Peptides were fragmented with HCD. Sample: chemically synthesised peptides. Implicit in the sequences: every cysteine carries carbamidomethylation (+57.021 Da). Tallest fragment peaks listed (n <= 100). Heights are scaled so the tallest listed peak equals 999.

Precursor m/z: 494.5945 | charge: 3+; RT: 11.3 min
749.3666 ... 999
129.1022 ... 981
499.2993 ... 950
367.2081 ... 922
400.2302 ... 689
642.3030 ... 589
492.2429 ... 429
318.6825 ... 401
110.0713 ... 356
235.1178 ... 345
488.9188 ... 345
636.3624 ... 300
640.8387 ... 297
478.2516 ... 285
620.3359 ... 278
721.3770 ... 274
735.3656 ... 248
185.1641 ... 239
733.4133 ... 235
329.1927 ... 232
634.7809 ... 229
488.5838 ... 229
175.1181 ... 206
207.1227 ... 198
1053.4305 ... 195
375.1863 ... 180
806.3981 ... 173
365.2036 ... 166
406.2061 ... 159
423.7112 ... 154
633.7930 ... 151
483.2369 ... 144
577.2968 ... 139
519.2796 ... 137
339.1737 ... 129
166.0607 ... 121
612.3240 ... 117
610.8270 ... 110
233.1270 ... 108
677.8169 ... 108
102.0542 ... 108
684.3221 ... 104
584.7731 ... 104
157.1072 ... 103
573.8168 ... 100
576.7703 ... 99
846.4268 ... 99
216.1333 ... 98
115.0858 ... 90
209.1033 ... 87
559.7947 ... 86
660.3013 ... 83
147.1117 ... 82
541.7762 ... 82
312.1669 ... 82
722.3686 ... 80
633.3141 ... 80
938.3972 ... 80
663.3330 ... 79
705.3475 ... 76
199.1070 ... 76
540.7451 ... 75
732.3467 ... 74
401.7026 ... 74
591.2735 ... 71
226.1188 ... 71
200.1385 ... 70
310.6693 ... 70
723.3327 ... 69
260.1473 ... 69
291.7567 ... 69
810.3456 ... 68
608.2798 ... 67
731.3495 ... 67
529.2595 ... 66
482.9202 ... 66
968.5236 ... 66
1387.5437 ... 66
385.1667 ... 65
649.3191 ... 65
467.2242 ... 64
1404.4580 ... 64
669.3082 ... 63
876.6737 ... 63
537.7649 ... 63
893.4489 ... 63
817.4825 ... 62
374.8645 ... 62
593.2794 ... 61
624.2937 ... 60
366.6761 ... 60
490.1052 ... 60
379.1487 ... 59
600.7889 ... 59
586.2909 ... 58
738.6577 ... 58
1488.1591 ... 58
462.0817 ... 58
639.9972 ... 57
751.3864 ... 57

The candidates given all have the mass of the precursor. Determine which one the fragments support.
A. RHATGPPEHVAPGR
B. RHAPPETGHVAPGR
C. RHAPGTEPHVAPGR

Choice C, RHAPGTEPHVAPGR. Compare the matched b and y ions: 15 for A, 13 for B and 21 for C.

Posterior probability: 99%
Peak annotations:
102.05 → imm. E
110.07 → imm. H
157.11 → y1-H2O
175.12 → y1
207.12 → int PH-CO
209.10 → int HA
226.12 → int APG
235.12 → int PH
260.15 → b5^2
310.67 → b6^2
312.17 → y3-NH3
318.68 → y6^2
329.19 → y3
365.20 → b3
366.68 → b7-NH3^2
367.21 → y7^2
375.19 → b7^2
400.23 → y4
423.71 → b8^2
483.24 → b9-H2O^2
488.58 → parent-H2O^3
488.92 → parent-NH3^3
492.24 → b9^2
499.30 → y5
519.28 → b5
541.78 → b10^2
577.30 → b11^2
586.29 → y12-NH3^2
620.34 → b6
636.36 → y6
663.33 → y13^2
721.38 → a7
731.35 → b7-H2O
732.35 → b7-NH3
733.41 → y7
749.37 → b7
846.43 → b8